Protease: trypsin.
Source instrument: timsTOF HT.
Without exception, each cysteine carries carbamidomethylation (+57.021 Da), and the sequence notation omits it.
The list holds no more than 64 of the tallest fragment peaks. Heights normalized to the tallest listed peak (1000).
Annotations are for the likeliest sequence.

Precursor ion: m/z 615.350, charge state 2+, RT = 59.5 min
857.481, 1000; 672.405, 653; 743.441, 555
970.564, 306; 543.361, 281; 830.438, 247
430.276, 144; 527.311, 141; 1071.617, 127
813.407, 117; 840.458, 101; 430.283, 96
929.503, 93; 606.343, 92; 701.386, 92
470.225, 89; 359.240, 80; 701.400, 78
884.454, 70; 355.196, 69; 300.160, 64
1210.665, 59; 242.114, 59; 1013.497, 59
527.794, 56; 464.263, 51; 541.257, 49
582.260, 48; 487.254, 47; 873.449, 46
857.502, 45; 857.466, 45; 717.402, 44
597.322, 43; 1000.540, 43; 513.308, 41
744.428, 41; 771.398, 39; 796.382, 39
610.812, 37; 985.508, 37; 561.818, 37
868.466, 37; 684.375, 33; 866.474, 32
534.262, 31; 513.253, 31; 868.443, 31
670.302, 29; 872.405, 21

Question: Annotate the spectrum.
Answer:
242.114	b(3)-H2O
355.196	b(4)-H2O
359.240	y(3)
430.276	y(4)
470.225	b(5)-NH3
487.254	b(5)
527.311	y(10)-H2O^2
527.794	y(10)-NH3^2
541.257	b(6)-NH3
543.361	y(5)
606.343	precursor-H2O^2
670.302	b(7)-NH3
672.405	y(6)
743.441	y(7)
840.458	y(8)-NH3
857.481	y(8)
970.564	y(9)
1071.617	y(10)

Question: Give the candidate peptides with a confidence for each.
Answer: ASTLNAELALAR [99%]